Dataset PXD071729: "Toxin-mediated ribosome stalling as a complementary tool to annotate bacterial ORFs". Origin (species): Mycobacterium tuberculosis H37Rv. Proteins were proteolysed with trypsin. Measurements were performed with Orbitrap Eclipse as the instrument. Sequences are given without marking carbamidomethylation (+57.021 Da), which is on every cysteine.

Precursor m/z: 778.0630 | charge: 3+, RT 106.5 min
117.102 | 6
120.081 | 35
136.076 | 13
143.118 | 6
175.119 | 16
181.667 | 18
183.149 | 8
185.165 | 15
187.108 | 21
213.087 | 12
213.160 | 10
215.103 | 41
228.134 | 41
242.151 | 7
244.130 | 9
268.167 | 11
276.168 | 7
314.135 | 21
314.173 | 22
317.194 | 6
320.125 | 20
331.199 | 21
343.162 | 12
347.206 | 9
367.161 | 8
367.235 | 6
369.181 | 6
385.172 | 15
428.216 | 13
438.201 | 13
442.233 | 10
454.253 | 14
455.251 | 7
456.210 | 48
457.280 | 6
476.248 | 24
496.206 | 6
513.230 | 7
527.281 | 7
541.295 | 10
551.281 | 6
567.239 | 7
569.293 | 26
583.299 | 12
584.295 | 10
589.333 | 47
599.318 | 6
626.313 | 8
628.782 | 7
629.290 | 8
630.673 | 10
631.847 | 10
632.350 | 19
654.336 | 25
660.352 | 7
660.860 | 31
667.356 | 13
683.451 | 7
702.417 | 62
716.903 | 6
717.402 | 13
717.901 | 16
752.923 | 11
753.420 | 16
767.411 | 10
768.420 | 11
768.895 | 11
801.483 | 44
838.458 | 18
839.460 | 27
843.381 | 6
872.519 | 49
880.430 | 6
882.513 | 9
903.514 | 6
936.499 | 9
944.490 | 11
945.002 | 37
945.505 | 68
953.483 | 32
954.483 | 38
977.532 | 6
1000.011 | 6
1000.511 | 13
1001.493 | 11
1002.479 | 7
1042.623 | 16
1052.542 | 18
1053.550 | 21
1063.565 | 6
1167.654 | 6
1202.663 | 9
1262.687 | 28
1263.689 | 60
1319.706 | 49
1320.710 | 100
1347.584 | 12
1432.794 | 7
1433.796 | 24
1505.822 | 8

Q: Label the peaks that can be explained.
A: y(1) +R = 175.12; y(3) +TA = 347.21; y(4) +E = 476.25; y(5) +I = 589.33; y(6) +L = 702.42; y(7) +V = 801.48; y(8) +A = 872.52; y(10) +GL = 1042.62; y(11) +C = 1202.66; b(2) +IV = 213.16; b(10) = 1001.49; b(13) +ECG = 1347.58; a(2) = 185.17

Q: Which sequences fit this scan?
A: IVTGDGSLEEECGLAVLIETAR (confidence 0.99)
Apparently also in the isolation window: VDVQPDTAAIGPLVDALAEHAAR, 3+, precursor 777.08. Ions: b(2) = 215.10; b(3) = 314.17; y(3) = 317.19; b(4) = 442.23; y(4) = 454.25; y(5) = 583.30; y(6) = 654.34; y(8) = 838.46; y(9) = 953.48; y(12) = 1262.69; y(13) = 1319.71; y(14) = 1432.79